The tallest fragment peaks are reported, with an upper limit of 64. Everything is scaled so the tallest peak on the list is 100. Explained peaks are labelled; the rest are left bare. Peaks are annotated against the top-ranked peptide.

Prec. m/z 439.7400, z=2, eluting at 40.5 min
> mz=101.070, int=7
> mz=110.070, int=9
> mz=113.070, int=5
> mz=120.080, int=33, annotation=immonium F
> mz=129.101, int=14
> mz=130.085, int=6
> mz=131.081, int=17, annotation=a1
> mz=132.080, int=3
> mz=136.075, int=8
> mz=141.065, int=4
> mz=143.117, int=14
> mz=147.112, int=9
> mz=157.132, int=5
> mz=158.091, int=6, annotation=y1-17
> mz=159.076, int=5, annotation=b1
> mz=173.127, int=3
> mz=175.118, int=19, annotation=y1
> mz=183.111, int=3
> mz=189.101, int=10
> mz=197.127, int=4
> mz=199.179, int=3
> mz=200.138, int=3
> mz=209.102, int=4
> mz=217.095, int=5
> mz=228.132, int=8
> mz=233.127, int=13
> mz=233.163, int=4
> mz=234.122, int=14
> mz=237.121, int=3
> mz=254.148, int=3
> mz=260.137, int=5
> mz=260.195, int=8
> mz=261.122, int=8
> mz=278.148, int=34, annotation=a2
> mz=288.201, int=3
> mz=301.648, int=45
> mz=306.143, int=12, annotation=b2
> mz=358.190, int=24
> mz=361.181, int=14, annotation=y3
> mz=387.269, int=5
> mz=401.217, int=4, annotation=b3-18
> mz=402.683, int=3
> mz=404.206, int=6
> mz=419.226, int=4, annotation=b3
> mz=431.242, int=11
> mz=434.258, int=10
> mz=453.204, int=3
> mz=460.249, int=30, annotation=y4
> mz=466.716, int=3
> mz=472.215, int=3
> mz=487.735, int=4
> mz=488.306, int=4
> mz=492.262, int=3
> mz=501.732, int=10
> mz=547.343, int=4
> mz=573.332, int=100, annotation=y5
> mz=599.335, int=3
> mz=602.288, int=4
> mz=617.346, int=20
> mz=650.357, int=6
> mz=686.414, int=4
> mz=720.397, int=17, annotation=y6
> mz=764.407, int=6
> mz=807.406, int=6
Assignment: [Carbamidomethyl]-TFLVGER
ID confidence: 75%
Neutral mass: 877.465 Da

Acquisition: The sample analysed here came from Homo sapiens. The proteins underwent trypsin digestion. Instrument = Orbitrap Fusion Lumos; fragmentation = HCD.